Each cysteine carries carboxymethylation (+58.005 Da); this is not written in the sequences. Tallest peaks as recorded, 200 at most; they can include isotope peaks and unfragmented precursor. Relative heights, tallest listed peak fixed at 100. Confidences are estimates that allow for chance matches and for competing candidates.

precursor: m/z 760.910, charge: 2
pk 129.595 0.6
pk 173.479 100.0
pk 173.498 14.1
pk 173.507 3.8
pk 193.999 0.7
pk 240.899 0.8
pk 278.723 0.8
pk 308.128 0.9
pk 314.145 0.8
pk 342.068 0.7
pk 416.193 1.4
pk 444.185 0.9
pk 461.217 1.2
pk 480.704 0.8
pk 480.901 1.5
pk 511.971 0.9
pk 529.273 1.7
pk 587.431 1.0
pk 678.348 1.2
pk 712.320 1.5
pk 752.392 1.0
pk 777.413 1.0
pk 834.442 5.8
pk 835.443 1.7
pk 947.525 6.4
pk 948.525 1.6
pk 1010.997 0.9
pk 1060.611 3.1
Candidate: FGANAILGVSLAVCK
Certainty: 90%
Modified residues: only the fixed ones
Explained intensity: 15%
Bond coverage: 6 of 14
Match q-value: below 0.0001
Neutral mass: 1519.805 Da
Residues the ladder does not order: F1-A5, S10-V13, C14-K15
Annotated peaks:
- y2, 308.128
- b5-NH3, 444.185
- b5, 461.217
- y6, 678.348
- y7, 777.413
- y8, 834.442
- y8 M+1, 835.443
- y9, 947.525
- y9 M+1, 948.525
- y10, 1060.611

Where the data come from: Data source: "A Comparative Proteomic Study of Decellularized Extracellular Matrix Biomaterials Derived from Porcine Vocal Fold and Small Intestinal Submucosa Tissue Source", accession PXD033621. The sample analysed here came from Sus scrofa. Experimental condition: material: vocal fold; treatment: native (not decellularized). Proteolytic enzyme: trypsin. Measured on Orbitrap Fusion.